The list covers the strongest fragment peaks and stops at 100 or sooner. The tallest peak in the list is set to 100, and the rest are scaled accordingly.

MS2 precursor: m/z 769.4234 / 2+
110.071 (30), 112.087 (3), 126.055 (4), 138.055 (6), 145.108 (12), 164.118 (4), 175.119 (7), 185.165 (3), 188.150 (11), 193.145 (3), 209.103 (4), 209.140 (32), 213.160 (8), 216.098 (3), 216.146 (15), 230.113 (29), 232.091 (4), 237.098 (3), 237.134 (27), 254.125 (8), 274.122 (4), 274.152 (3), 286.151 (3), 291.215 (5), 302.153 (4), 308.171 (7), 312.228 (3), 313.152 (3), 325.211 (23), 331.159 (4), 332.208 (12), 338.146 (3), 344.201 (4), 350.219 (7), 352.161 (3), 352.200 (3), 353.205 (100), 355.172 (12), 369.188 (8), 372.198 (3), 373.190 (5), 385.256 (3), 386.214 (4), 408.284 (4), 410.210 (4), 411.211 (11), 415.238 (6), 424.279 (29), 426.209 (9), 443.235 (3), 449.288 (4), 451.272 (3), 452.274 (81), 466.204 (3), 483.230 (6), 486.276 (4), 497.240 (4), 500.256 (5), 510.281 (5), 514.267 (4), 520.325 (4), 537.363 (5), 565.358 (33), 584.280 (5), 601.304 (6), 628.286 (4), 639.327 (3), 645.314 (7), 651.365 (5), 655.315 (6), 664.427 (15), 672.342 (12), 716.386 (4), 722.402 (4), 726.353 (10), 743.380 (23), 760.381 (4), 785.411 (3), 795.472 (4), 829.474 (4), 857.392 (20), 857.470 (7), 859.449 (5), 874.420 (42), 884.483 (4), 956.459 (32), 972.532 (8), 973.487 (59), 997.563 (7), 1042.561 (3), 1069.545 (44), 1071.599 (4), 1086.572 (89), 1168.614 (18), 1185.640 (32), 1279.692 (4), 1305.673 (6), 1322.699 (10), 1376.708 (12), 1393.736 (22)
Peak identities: 230.113 is y2 +PN, 386.214 is y3 +R, 500.256 is y4 +N, 601.304 is y5 +T, 672.342 is y6 +A, 743.380 is y7 +A, 874.420 is y8 +M, 973.487 is y9 +V, 1086.572 is y10 +I, 1185.640 is y11 +V, 1322.699 is y12 +H, 216.146 is b1 +(itraq4)-A, 353.205 is b2 +H, 452.274 is b3 +V, 565.358 is b4 +I, 664.427 is b5 +V, 795.472 is b6 +M, 369.188 is y3-NH3, 483.230 is y4-NH3, 584.280 is y5-NH3, 655.315 is y6-NH3, 726.353 is y7-NH3, 857.392 is y8-NH3, 956.459 is y9-NH3, 1069.545 is y10-NH3, 1168.614 is y11-NH3, 1305.673 is y12-NH3, 188.150 is a1, 325.211 is a2, 424.279 is a3, 537.363 is a4, 185.165 is int VI-CO, 209.140 is int HV-CO, 213.160 is int VI, 216.098 is int TN, 237.134 is int HV, 274.122 is int MAA, 302.153 is int VMA, 312.228 is int VIV, 344.201 is int IVM, 350.219 is int HVI, 372.198 is int TNR, 373.190 is int VMAA, 415.238 is int IVMA, 443.235 is int ATNR, 449.288 is int HVIV, 110.071 is immonium H, 112.087 is immonium R-NH3, 145.108 is intact tag
Possible peptides:
1. (itraq4)-AHVIVMAATNRPN, 99%
PTMs: an iTRAQ 4-plex tag on the N-terminus | Molecular formula: C63[13C]3H112N21[15N]O18S | Calculated monoisotopic mass: 1536.8317 Da | Explained intensity: 77% | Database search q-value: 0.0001 | Source protein: Transitional endoplasmic reticulum ATPase (Vcp, Q01853) | Protein positions: 339-351

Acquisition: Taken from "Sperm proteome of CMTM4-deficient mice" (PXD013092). Source organism: Mus musculus. Sample conditions: material: sperm; itraq mix: Cmtm4 knockout and wild type. The peptides result from digestion with trypsin. The spectra were recorded on Q Exactive.